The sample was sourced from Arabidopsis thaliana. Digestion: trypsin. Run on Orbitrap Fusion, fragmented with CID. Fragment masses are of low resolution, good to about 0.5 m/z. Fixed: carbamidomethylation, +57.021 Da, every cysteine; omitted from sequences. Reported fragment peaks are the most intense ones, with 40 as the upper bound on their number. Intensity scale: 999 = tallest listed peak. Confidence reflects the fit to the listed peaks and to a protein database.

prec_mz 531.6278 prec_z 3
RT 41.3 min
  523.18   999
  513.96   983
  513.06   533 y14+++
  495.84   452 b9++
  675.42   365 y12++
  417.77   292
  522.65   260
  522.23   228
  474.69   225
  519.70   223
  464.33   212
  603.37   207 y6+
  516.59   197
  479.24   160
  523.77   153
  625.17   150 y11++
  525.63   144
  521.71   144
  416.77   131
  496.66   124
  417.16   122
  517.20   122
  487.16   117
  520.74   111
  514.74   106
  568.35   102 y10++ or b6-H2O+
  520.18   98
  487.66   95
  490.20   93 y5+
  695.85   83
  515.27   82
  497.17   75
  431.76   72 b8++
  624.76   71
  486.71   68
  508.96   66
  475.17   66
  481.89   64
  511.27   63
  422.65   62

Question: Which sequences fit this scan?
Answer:
1. GGETIKYLQLQSGAK (99%)

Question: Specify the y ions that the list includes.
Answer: y5, y6, y11, y12 and y14.

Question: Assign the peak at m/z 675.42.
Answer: m/z: 675.42 | Ion: y12++ | Description: the last 12 residues (TIKYLQLQSGAK), charge 2+

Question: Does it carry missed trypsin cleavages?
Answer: Yes: after K6 (1 in all).

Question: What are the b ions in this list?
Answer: b8 and b9.